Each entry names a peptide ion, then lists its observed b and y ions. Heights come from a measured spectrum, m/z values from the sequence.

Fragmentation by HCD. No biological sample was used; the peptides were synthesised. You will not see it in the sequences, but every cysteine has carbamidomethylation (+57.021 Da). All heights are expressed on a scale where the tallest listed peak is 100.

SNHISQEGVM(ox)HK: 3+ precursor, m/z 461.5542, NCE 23
147.113 8 y1
202.082 25 b2
265.641 4 y4++
270.132 5 b5++
284.172 10 y2
294.152 41 y5++
334.162 11 b6++
339.141 29 b3
358.673 11 y6++
398.683 21 b7++
422.703 6 y7++
427.194 9 b8++
431.207 30 y3
452.225 31 b4
466.219 33 y8++
476.728 3 b9++
522.761 37 y9++
530.276 20 y4
539.257 20 b5
587.297 100 y5
591.290 81 y10++
618.775 8 b11++
648.312 4 y11++
667.316 21 b6
716.340 42 y6
796.358 11 b7
853.380 13 b8
931.430 6 y8
1099.484 2 b10

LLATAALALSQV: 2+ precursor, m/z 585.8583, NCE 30
118.086 77 y1
227.175 100 b2
246.145 58 y2
298.213 35 b3
333.177 60 y3
541.334 74 b6
654.419 43 b7
725.456 78 b8

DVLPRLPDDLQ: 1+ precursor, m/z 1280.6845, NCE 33
147.076 8 y1
215.103 10 b2
328.187 8 b3
581.341 43 b5
587.267 48 y5
700.351 14 y6
791.477 14 b7
906.504 83 b8
953.505 8 y8
1021.531 100 b9
1134.615 5 b10
1165.658 15 y10

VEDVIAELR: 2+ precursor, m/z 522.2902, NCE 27
175.119 3 y1
229.118 49 b2
288.203 9 y2
301.187 1 y5++
344.145 42 b3
350.721 1 y6++
408.235 1 y7++
417.246 8 y3
443.214 15 b4
472.756 1 y8++
488.283 43 y4
556.298 3 b5
601.367 61 y5
627.335 1 b6
700.435 19 y6
756.377 1 b7
815.462 100 y7
944.505 19 y8

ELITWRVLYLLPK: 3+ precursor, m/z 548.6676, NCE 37
147.113 15 y1
243.134 8 b2
244.166 100 y2
357.250 8 y3
470.334 2 y4
501.329 2 y8++
594.369 7 y9++
633.397 5 y5
644.892 16 y10++
701.434 4 y11++
746.481 1 y6
757.977 1 y12++
845.549 1 y7
898.515 1 b7
1288.778 1 y10

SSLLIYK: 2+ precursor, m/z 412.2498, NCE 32
147.113 32 y1
175.071 29 b2
288.155 9 b3
310.176 100 y2
325.218 1 y5++
401.239 4 b4
423.260 40 y3
536.344 48 y4
649.428 36 y5
736.460 16 y6

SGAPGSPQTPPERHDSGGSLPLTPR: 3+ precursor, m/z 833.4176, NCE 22
145.061 7 b2
216.098 11 b3
313.151 5 b4
370.172 4 b5
457.204 35 b6
554.257 2 b7
583.356 7 y5
618.820 4 y12++
682.315 4 b8
696.440 2 y6
696.871 12 y13++
700.339 7 b14++
757.853 14 b15++
783.363 24 b9
801.369 6 b16++
809.918 7 y15++
840.494 5 y8
858.445 100 y16++
897.515 4 y9
901.906 2 b19++
908.969 19 y17++
958.448 6 b20++
972.998 3 y18++
984.547 9 y10
1021.524 87 y19++
1065.040 5 y20++
1093.551 11 y21++
1099.574 4 y11
1142.078 23 y22++

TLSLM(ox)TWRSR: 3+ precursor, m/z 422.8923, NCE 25
175.119 1 y1
215.139 8 b2
262.151 1 y2
302.171 1 b3
302.669 1 y4++
353.193 1 y5++
426.711 2 y6++
483.253 5 y7++
526.769 100 y8++
562.291 1 b5
583.311 8 y9++
604.331 1 y4
705.379 1 y5

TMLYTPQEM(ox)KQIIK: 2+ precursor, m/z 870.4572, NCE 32
147.113 18 y1
233.095 100 b2
260.197 18 y2
346.180 73 b3
373.281 5 y3
501.340 4 y4
509.243 11 b4
565.816 40 y9++
610.291 5 b5
616.339 27 y10++
754.413 12 y12++
776.470 4 y6
905.512 4 y7
1130.624 91 y9
1231.672 33 y10
1394.735 13 y11

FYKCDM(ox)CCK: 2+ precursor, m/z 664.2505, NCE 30
147.113 6 y1
307.143 6 y2
311.139 15 b2
467.174 13 y3
509.185 100 y7++
590.716 53 y8++
599.265 6 b4
614.209 18 y4
714.292 6 b5
729.236 22 y5
889.267 78 y6
1017.362 56 y7